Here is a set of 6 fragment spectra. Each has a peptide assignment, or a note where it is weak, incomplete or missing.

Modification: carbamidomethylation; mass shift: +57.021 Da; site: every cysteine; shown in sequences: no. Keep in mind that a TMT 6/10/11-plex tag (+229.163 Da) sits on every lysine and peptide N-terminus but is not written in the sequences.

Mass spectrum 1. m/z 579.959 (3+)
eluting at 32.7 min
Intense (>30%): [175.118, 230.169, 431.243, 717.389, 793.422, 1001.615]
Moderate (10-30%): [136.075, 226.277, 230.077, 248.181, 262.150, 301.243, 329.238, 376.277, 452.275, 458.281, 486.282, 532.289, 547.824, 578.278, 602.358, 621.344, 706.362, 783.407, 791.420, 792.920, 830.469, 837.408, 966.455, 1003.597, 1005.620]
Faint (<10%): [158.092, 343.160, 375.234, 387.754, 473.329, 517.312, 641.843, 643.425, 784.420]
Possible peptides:
* SGGM(ox)SNELN(deam)NIISR - 0.98
Ion assignments: {"158.092": "y1-NH3", "175.118": "y1", "230.169": "intact tag", "262.150": "y2", "343.160": "int LN(deam)N", "375.234": "y3", "431.243": "b3", "578.278": "b4", "602.358": "y5", "717.389": "y6", "830.469": "y7"}

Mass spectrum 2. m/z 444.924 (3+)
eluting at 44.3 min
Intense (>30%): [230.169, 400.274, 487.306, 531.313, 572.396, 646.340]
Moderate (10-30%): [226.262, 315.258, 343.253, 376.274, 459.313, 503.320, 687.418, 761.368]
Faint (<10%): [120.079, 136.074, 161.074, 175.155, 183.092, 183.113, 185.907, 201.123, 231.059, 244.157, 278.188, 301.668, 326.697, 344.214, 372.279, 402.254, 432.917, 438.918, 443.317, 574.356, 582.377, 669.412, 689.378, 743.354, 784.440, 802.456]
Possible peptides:
* LGMDDLT(-h2o)K - 0.90
Ion assignments: {"230.169": "intact tag", "231.059": "int DD", "278.188": "y3-NH3++", "315.258": "a1", "343.253": "b1", "344.214": "y4++", "372.279": "a2", "376.274": "y1", "400.274": "b2", "438.918": "p-H2O+++", "459.313": "y2", "503.320": "a3", "531.313": "b3", "572.396": "y3", "646.340": "b4", "669.412": "y4-H2O", "687.418": "y4", "743.354": "b5-H2O", "761.368": "b5", "784.440": "y5-H2O", "802.456": "y5"}

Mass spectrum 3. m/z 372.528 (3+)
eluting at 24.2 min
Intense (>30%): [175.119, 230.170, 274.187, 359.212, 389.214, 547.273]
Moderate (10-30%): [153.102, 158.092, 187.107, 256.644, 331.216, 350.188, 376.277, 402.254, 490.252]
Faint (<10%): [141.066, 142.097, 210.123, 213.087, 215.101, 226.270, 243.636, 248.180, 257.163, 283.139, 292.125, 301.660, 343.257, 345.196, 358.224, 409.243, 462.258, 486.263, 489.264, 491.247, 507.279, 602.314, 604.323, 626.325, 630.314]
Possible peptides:
* EMGT(-h2o)PDVR - 0.90
Ion assignments: {"141.066": "int GT(-h2o)", "158.092": "y1-NH3", "175.119": "y1", "187.107": "int DV-CO", "213.087": "int PD", "215.101": "int DV", "230.170": "intact tag", "243.636": "y4++", "257.163": "y2-NH3", "274.187": "y2", "331.216": "a1", "359.212": "b1", "389.214": "y3", "462.258": "a2", "486.263": "y4", "490.252": "b2", "547.273": "b3", "602.314": "a4", "626.325": "y6", "630.314": "b4"}

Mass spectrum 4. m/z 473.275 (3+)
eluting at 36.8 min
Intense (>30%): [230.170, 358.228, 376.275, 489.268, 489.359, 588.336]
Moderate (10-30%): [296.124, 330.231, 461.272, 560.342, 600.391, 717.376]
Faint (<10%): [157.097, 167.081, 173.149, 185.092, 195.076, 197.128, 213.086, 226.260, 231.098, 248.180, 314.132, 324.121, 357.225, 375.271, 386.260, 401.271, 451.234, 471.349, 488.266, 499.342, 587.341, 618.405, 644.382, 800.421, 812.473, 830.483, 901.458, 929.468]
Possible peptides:
* QMVET(-h2o)ELK - 0.85
Ion assignments: {"185.092": "int ET(-h2o)-CO", "195.076": "int ET(-h2o)-H2O", "213.086": "int ET(-h2o)", "230.170": "intact tag", "330.231": "a1", "358.228": "b1", "376.275": "y1", "461.272": "a2", "471.349": "y2-H2O", "489.268": "b2", "489.359": "y2", "560.342": "a3", "588.336": "b3", "600.391": "y3-H2O", "618.405": "y3", "717.376": "b4", "800.421": "b5", "812.473": "y5-H2O", "830.483": "y5", "901.458": "a6", "929.468": "b6"}

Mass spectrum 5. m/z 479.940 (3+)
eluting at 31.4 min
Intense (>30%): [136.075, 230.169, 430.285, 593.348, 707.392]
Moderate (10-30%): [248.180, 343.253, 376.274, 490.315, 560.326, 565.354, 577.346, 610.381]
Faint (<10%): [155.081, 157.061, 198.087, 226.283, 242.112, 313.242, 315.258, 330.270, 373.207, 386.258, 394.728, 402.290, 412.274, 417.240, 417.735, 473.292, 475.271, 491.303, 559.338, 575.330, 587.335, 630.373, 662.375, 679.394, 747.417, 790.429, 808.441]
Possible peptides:
* LSYNT(-h2o)ASNK - 0.50
* LSYNTAS(-h2o)NK - 0.10
Localization is not certain.
Ion assignments (top candidate): {"136.075": "immonium Y", "155.081": "int T(-h2o)A", "198.087": "int NT(-h2o)", "230.169": "intact tag", "242.112": "int T(-h2o)AS", "315.258": "a1", "343.253": "b1", "376.274": "y1", "402.290": "a2", "412.274": "b2-H2O", "430.285": "b2", "473.292": "y2-NH3", "490.315": "y2", "559.338": "y3-H2O", "560.326": "y3-NH3", "565.354": "a3", "575.330": "b3-H2O", "577.346": "y3", "593.348": "b3", "630.373": "y4-H2O", "679.394": "a4", "707.392": "b4", "790.429": "b5"}

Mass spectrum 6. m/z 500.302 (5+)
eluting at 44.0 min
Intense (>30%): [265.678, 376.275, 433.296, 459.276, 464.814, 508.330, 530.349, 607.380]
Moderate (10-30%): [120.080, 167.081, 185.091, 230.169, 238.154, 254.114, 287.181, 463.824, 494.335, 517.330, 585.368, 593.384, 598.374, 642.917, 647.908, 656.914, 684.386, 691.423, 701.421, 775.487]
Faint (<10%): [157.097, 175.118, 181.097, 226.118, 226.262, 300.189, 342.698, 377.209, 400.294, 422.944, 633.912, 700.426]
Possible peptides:
* VKLESPTVSTLTPSS(-h2o)PGK - 0.25
* VKLESPT(-h2o)VSTLTPSSPGK - 0.20
* VKLESPTVS(-h2o)TLTPSSPGK - 0.15
* VKLESPTVST(-h2o)LTPSSPGK - 0.10
Localization is not certain.
Ion assignments (top candidate): {"157.097": "int SP-CO", "167.081": "int S(-h2o)P", "185.091": "int SP", "230.169": "intact tag", "254.114": "int PSS(-h2o)", "265.678": "y3++", "300.189": "y4++", "376.275": "y1", "400.294": "b3++", "433.296": "y2", "464.814": "b4++", "508.330": "b5++", "530.349": "y3", "598.374": "b7-H2O++", "607.380": "b7++", "647.908": "b8-H2O++", "656.914": "b8++", "684.386": "y12-H2O++", "691.423": "b9-H2O++", "700.426": "b9++"}

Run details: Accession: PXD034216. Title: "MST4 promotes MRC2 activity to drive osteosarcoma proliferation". Taxon: Homo sapiens. Conditions of this sample: strain: SaOS-2; material: osteosarcoma cells; tmt mix: MST4 overexpression and empty vector control, three replicates each. Protease: trypsin. Tandem mass spectra were obtained on Orbitrap Fusion by means of HCD fragmentation.